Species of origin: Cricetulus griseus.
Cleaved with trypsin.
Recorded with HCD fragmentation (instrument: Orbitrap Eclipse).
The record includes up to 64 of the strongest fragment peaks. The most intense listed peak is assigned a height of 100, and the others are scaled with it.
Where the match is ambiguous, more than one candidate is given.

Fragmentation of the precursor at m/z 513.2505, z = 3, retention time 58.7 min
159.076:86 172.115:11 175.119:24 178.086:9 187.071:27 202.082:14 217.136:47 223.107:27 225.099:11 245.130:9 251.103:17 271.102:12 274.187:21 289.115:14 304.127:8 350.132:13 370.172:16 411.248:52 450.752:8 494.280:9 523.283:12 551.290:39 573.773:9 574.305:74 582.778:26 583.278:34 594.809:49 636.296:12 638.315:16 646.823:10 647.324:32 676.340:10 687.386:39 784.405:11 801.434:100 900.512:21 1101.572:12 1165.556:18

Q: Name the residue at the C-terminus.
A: Arginine, i.e. R.

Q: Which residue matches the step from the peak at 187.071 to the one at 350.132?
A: Peak-to-peak difference 163.061; matches tyrosine (Y), residue mass 163.063.

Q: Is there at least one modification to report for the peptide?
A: Nope.

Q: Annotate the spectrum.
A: 175.119 [y1], 274.187 [y2], 411.248 [y3], 574.305 [y4], 687.386 [y5], 801.434 [y6], 900.512 [y7], 450.752 [y7(2+)], 494.280 [y8(2+)], 1101.572 [y10], 551.290 [y10(2+)], 594.809 [y11(2+)], 676.340 [y12(2+)], 187.071 [b2], 350.132 [b3], 784.405 [y6-17], 159.076 [a2], 202.082 [internal-SGG], 223.107 [internal-YS-28], 251.103 [internal-YS], 289.115 [internal-SGGS]

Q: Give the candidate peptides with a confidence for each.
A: DAYSGGSVNLYHVR
Reliability: 99%

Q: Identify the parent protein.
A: Proteasome subunit beta (Psmb5, G3HRD9), residues 226 to 239.